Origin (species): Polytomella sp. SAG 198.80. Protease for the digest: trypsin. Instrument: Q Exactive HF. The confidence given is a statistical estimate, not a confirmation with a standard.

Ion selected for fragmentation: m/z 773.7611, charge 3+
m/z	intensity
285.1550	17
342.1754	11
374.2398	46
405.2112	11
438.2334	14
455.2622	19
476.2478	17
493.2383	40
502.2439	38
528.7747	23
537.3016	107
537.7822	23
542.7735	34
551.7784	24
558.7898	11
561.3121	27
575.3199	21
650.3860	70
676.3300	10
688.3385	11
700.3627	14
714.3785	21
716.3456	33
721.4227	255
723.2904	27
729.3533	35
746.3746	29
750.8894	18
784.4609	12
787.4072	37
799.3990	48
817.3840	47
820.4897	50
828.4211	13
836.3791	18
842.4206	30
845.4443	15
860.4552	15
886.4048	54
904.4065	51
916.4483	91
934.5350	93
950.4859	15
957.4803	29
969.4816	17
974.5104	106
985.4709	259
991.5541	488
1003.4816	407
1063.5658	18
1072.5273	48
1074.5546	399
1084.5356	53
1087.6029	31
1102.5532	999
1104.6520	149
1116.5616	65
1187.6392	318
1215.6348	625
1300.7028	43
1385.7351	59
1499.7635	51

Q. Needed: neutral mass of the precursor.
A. Take the m/z, subtract 1.00728, multiply what remains by 3, and you get 2318.261 Da.

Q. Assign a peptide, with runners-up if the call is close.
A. VSAFRPEESVIIGNVALYGAVK - confident, 99%

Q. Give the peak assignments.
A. 374.24 = y4; 537.30 = y5; 650.39 = y6; 721.42 = y7; 820.49 = y8; 934.54 = y9; 991.55 = y10; 405.21 = b4; 561.31 = b5; 787.41 = b7; 916.45 = b8; 1003.48 = b9; 502.24 = b9(2+); 1102.55 = b10; 551.78 = b10(2+); 1215.63 = b11; 1385.74 = b13; 1087.60 = y11-NH3; 985.47 = b9-H2O; 493.24 = b9-H2O(2+); 1084.54 = b10-H2O; 542.77 = b10-H2O(2+); 1074.55 = a10; 1187.64 = a11; 285.16 = int(IGN); 342.18 = int(GNVA)

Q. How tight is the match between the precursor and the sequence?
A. m/z calculated: 773.7618. Resulting error: -0.8 ppm.

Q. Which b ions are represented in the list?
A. b4, b5, b7, b8, b9, b10, b11 and b13.

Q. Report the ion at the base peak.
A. m/z 1102.5532 corresponds to b10, i.e. the first 10 residues (VSAFRPEESV), charge 1+.

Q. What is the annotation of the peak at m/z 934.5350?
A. The m/z 934.5350 peak is y9, meaning the last 9 residues (NVALYGAVK), charge 1+.